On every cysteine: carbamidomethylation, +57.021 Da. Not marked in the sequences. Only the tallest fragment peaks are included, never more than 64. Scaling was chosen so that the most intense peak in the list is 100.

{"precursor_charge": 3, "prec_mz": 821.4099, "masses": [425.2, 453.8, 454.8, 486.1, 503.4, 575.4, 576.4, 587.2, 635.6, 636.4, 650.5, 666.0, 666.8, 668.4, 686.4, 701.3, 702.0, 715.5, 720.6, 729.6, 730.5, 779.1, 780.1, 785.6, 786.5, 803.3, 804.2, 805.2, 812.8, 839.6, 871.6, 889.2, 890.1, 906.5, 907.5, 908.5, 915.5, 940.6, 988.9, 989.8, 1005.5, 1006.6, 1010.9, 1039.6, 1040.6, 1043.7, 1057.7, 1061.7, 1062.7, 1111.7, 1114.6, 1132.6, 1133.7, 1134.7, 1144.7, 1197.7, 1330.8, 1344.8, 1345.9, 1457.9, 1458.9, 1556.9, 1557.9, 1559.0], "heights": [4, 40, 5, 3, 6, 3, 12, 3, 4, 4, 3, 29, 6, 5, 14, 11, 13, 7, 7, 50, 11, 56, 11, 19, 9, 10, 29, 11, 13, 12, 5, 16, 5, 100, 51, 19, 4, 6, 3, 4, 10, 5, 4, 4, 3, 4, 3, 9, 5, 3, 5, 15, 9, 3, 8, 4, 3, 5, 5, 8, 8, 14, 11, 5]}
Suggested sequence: LGSEVTVVEFAPDIVPSM(ox)DGEVR
P(correct): 90%
PTMs: oxidation on M18 | Theoretical neutral mass: 2461.2047 Da | Cleavages seen: 10 of 22 | Precursor neutral mass: 2461.208 Da | Order taken from the database: L1-T6, E9-F10, P12-D13, P16-M18, D19-V22
Assigned peaks: {"y5": 575.4, "y8 +PSM(ox)": 906.5, "y8++": 453.8, "y9 +V": 1005.5, "y9++": 503.4, "y12 +PDI": 1330.8, "y12++": 666.0, "y13++ +A": 701.3, "y15++ +EF": 839.6, "y16++ +V": 889.2, "b6": 587.2, "b7 +V": 686.4, "b8 +V": 785.6, "b10 +EF": 1061.7, "b11 +A": 1132.6, "b13 +PD": 1344.8, "b14 +I": 1457.9, "b14++": 729.6, "b15 +V": 1556.9, "b15++": 779.1, "b22++": 1144.7, "b7-H2O": 668.4, "b10-H2O": 1043.7, "b11-H2O": 1114.6, "b14-H2O++": 720.6, "b8 13C": 786.5, "y8 13C": 907.5, "y9 13C": 1006.6, "b10 13C": 1062.7, "b11 13C": 1133.7, "b13 13C": 1345.9, "b14 13C": 1458.9, "b15 13C": 1557.9}

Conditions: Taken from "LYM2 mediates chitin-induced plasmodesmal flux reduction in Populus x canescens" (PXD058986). The biological material was derived from Populus tremula x Populus alba. Enzymatic digestion was performed using trypsin. Instrument of acquisition: LTQ Orbitrap Velos. MS2 resolution: low (0.5 m/z tolerance).